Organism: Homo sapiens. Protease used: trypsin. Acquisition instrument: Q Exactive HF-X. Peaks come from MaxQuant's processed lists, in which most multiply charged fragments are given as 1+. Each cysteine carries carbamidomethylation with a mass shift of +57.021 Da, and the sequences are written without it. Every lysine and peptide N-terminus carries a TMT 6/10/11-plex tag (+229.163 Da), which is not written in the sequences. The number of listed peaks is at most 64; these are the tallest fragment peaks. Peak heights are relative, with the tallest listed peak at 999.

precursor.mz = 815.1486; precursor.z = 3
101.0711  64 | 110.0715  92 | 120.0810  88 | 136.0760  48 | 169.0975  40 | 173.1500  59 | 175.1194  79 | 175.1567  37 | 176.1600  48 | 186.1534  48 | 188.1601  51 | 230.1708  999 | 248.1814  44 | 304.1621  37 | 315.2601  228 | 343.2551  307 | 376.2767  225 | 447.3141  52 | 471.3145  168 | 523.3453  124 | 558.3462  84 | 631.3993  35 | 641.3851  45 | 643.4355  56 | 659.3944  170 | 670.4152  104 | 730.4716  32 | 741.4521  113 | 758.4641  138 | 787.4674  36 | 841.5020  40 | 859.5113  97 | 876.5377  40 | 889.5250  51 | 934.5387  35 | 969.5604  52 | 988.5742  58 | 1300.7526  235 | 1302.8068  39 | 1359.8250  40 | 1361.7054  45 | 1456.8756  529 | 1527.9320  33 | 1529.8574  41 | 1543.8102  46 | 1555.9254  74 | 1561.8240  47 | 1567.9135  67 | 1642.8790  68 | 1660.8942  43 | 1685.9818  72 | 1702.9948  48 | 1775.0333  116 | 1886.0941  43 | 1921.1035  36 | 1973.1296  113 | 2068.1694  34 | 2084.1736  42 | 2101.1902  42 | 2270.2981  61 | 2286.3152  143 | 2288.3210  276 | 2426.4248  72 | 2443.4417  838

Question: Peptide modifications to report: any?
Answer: No, none to report.

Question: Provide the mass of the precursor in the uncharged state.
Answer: It is 2442.424 Da, since (m/z − 1.00728) × 3 gives that value.

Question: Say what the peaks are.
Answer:
376.2767	y1
523.3453	y2
670.4152	y3
741.4521	y4
1302.8068	y7
1359.8250	y8
1456.8756	y9
1685.9818	y11
1886.0941	y13
1973.1296	y14
2101.1902	y15
343.2551	b1
471.3145	b2
558.3462	b3
659.3944	b4
758.4641	b5
859.5113	b6
1555.9254	b11
1702.9948	b12
1921.1035	b14
2068.1694	b15
1567.9135	y10-NH3
2084.1736	y15-NH3
641.3851	b4-H2O
841.5020	b6-H2O
969.5604	b7-H2O
315.2601	a1
631.3993	a4
730.4716	a5
1527.9320	a11
2443.4417	precursor
787.4674	internal PGGKFA
101.0711	immonium Q
120.0810	immonium F
230.1708	whole tag

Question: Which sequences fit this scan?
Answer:
- IQSTVTQPGGKFAFFK 99%

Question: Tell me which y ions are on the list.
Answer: y1, y2, y3, y4, y7, y8, y9, y11, y13, y14 and y15.

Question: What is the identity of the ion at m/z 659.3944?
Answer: m/z 659.3944 = b4; the first 4 residues (IQST), charge 1+.

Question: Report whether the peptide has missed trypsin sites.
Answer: 1 (after K11).

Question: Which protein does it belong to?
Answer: BOS complex subunit NOMO1 (NOMO1, Q15155), residues 160 to 175; number of other genes with the same peptide: 2.